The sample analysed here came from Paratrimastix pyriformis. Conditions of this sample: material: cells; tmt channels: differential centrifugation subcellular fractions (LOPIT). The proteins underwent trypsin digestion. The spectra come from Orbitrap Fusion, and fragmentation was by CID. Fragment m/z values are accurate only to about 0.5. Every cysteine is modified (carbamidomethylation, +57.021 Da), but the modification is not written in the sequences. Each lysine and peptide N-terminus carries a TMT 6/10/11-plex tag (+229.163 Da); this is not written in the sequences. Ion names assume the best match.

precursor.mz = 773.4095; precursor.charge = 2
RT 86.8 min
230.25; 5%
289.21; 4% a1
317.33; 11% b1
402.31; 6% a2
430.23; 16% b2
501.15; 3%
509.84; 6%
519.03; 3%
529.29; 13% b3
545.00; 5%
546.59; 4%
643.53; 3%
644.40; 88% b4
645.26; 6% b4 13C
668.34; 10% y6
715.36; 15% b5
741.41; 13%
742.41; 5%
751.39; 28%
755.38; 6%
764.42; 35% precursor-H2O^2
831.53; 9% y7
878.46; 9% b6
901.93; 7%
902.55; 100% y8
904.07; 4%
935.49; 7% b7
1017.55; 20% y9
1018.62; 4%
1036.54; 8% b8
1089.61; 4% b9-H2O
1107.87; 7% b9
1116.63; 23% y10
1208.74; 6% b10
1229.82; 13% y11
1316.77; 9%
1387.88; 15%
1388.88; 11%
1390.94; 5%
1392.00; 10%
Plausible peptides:
  SIVDAYGTATYR [0.99]
Molecular formula: C66[13C]4H109N16[15N]O22
Backbone bonds with an ion: 10 of 11
Protein's organism: Paratrimastix pyriformis
Order not shown by the fragments: Y11-R12